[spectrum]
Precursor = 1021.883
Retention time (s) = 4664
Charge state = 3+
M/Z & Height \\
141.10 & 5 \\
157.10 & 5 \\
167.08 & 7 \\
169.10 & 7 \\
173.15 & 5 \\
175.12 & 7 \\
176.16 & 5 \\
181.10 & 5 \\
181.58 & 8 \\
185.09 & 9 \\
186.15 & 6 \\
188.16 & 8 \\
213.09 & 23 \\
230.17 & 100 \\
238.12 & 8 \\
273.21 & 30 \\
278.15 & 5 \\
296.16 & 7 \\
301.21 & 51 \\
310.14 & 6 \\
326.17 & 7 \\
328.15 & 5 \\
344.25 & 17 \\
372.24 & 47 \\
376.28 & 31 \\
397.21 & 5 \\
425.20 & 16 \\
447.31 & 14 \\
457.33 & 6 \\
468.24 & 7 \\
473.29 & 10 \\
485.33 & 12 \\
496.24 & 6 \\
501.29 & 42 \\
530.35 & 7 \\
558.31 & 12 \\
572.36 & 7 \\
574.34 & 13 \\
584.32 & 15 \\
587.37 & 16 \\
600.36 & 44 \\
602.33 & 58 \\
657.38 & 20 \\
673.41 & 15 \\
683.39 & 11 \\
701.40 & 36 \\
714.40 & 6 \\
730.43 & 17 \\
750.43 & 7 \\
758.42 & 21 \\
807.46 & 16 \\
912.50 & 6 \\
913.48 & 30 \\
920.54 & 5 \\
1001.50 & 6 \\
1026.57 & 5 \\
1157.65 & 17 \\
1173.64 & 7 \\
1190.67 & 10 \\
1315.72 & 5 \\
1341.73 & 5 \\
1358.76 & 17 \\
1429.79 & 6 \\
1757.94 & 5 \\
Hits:
* (+229.16)-AAETVPDLPSPPTEAPAPASNTSTRK(+229.16) | good, 90%
PTMs: a TMT 6/10/11-plex tag on the N-terminus and a TMT 6/10/11-plex tag on K26; Chemical formula: C127[13C]8H221N33[15N]2O45; Calculated monoisotopic mass: 3062.6290 Da; Share of listed intensity explained: 68%; Bonds covered: 11 of 25; Protein's organism: Mus musculus; Residues the ladder does not order: P6-D7, P9-E14, P16-A17, P18-R25
Annotation: internal-AP-28 141.10, internal-PS-28 157.10, internal-PS-18 167.08, internal-AP 169.10, internal-PS 185.09, internal-PD 213.09, cleaved tag 230.17, a1 273.21, internal-PPT-18 278.15, internal-PPT 296.16, b1 301.21, internal-PTE-18 310.14, internal-PDL 326.17, internal-PTE 328.15, a2 344.25, b2 372.24, y1 376.28, internal-PPTE 425.20, a3 473.29, internal-PPTEA 496.24, b3 501.29, a4 574.34, b4-18 584.32, b4 602.33, a5 673.41, b5-18 683.39, b5 701.40, b7 913.48, b8 1026.57, y9-17 1173.64, y9 1190.67, y11-17 1341.73, y11 1358.76, y12 1429.79
Likely interfering peptide: (+229.16)-AALDGTPGM(+15.99)IGYGM(+15.99)AK(+229.16), 2+, precursor 1022.04. Ions: y2 447.31, b3 485.33, b4 600.36, b5 657.38, b6 758.42, b8 912.50

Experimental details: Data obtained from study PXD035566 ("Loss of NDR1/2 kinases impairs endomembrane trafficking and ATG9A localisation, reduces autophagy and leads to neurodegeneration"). The sample comes from Mus musculus. Recorded for this sample: strain: C57BL/6J background; material: hippocampus; time: postnatal day 20; extract: total proteome (phospho-enrichment flow-through), high-pH reversed-phase fraction; tmt mix: 5 control and 5 Ndr1/2 double knockout hippocampi; fraction: high-pH fraction 4. Cleavage enzyme: trypsin. Spectra were acquired by HCD fragmentation; the instrument was Orbitrap Eclipse.